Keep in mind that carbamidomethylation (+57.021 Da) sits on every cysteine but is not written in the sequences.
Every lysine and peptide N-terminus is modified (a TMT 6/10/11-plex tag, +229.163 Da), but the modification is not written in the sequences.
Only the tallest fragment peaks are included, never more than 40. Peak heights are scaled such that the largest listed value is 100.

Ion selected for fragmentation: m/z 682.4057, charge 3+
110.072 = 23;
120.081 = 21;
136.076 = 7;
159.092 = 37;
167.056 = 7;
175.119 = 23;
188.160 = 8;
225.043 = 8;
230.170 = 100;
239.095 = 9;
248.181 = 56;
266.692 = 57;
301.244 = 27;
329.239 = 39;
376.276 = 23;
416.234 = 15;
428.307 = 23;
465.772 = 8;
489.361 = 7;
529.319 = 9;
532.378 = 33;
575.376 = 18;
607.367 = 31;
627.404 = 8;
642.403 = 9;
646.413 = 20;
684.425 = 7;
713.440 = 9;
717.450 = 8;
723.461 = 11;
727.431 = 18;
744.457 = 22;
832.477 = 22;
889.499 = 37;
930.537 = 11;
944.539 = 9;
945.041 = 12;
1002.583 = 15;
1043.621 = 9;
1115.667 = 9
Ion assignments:
175.119: y1
532.378: y2
266.692: y2++
744.457: y4
930.537: y5
465.772: y5++
1043.621: y6
607.367: y8++
329.239: b1
428.307: b2
575.376: b3
646.413: b4
717.450: b5
832.477: b6
889.499: b7
1002.583: b8
1115.667: b9
727.431: y4-NH3
301.244: a1
120.081: imm(F)
159.092: imm(W)
230.170: whole tag
Hits:
1) VVFAADGILWPDKR	very high
Molecular formula: C91[13C]8H155N21[15N]2O23 | Intensity explained: 71% | Protein: Procollagen-lysine,2-oxoglutarate 5-dioxygenase 2 (PLOD2, O00469) | Protein's organism: Homo sapiens
Probably mixed in: ADLIAYLK, 2+, precursor 682.93. Ions: y1 376.276, b2 416.234, y2 489.361, b3 529.319, b4 642.403, b5 713.440, y4 723.461

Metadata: The specimen is from Homo sapiens. Proteins were digested with trypsin. Fragmentation was carried out by HCD.